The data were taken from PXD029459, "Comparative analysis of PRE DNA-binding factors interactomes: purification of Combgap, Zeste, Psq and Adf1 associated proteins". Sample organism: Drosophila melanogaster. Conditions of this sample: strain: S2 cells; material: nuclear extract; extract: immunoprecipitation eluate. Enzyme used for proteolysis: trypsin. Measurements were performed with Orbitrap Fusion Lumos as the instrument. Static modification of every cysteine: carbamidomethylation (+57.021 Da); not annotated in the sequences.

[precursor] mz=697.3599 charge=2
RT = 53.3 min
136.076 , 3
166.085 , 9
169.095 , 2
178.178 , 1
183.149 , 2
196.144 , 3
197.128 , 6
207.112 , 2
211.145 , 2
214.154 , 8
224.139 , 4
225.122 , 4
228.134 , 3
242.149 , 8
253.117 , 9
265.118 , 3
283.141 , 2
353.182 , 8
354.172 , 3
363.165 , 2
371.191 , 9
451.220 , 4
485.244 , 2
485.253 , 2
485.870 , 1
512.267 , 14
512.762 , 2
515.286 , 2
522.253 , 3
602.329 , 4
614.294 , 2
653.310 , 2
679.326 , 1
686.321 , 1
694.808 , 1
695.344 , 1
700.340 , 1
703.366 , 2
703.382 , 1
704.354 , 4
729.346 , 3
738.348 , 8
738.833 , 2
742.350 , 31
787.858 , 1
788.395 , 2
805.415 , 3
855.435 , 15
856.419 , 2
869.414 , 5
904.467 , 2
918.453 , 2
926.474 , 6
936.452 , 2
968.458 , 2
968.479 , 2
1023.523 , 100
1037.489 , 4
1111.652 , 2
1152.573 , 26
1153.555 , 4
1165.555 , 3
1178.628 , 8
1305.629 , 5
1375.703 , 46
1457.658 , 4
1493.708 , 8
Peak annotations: y_3 at 485.253, y_4 at 614.294, y_6 at 742.350, y_7 at 855.435, y_8 at 926.474, y_9 at 1023.523, y_9 2+ at 512.267, y_10 at 1152.573, b_2 at 242.149, b_3 at 371.191, y_6-NH3 2+ at 363.165, b_2-H2O at 224.139, b_2-NH3 at 225.122, b_3-H2O at 353.182, b_4-NH3 at 451.220, b_5-NH3 at 522.253, a_2 at 214.154, internal PA at 169.095, Imm-Y at 136.076
Peptide call: QLEPALGAEYFR - near certain, 99%
Monoisotopic mass: 1392.7038 Da; Precursor mass error: +1.1 ppm; Intensity explained: 57%; Bonds covered: 7 of 11; Precursor neutral mass: 1392.705 Da; Order not shown by the fragments: Q1-L2, G7-A8, Y10-R12